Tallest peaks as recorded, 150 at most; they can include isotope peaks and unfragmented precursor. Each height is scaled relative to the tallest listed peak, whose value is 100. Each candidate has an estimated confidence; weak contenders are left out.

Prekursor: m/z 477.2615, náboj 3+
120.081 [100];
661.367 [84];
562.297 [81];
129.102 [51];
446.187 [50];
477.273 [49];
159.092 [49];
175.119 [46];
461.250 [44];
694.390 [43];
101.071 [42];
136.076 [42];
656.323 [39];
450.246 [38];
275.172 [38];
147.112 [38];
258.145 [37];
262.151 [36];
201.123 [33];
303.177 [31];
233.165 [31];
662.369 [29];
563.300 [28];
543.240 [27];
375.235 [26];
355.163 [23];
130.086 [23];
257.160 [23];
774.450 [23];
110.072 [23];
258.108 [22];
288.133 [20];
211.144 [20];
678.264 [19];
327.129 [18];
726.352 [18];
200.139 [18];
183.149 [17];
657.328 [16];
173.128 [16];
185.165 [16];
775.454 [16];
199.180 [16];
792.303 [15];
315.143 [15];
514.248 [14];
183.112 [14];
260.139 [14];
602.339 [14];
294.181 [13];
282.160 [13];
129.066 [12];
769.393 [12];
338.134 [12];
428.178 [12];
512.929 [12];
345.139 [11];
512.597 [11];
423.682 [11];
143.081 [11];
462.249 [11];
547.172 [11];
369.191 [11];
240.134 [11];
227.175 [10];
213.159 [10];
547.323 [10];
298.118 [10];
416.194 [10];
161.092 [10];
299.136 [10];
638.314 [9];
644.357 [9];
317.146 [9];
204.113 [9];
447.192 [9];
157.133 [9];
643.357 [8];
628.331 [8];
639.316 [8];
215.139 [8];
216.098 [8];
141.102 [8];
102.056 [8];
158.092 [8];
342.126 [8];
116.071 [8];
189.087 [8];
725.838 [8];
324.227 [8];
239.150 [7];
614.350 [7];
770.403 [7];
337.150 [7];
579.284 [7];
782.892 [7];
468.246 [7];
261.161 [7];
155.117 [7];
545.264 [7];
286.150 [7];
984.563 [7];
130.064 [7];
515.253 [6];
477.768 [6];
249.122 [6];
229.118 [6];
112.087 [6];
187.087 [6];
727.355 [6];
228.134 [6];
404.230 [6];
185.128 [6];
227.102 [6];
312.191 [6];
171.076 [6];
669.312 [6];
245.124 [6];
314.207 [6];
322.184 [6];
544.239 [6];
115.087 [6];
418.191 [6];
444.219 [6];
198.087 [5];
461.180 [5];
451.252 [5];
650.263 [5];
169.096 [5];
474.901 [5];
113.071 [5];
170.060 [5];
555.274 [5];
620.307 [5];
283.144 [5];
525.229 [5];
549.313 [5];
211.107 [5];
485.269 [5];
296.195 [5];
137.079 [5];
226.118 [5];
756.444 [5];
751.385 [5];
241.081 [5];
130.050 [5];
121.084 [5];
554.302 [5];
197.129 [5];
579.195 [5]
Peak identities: 661.367 [y5], 562.297 [y4], 129.102 [y1-18], 446.187 [b4], 159.092 [W immonium], 461.250 [y3], 101.071 [Q immonium], 656.323 [b6], 275.172 [y2], 147.112 [y1], 258.145 [y2-17], 662.369 [y5 iso1], 563.300 [y4 iso1], 543.240 [b5], 355.163 [internal QEP], 130.086 [y1-17], 257.160 [y2-18], 774.450 [y6], 327.129 [internal SQE-18], 657.328 [b6 iso1], 775.454 [y6 iso1], 428.178 [b4-18], 345.139 [internal SQE], 462.249 [y3 iso1], 416.194 [internal TWQ], 161.092 [a2], 299.136 [b3-18], 638.314 [b6-18], 317.146 [b3], 447.192 [b4 iso1], 643.357 [y5-18], 628.331 [a6], 102.056 [E immonium], 189.087 [b2], 324.227 [internal PLI], 337.150 [internal QEP-18], 468.246 [internal QEPL], 171.076 [b2-18], 314.207 [internal IVT], 322.184 [y5-18^2], 544.239 [b5 iso1], 418.191 [a4], 444.219 [y3-17], 525.229 [b5-18], 296.195 [internal IVT-18], 756.444 [y6-18]
Interpretation: TSQEPLIVTWQK - 0.99
Calculated monoisotopic mass: 1428.7613 Da
Precursor mass error: +1.0 ppm
Share of listed intensity explained: 42%
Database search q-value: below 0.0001
From protein: OX-2 membrane glycoprotein (Cd200, O54901)
Position in protein: 55-66
Organism: Mus musculus
Neutral mass: 1428.763 Da

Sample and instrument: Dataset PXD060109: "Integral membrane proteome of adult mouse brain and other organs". Taxon: Mus musculus. The sample: genotype: wild type; material: forebrain; extract: integral membrane fraction (carbonate-extracted); time: adult. enzyme=trypsin.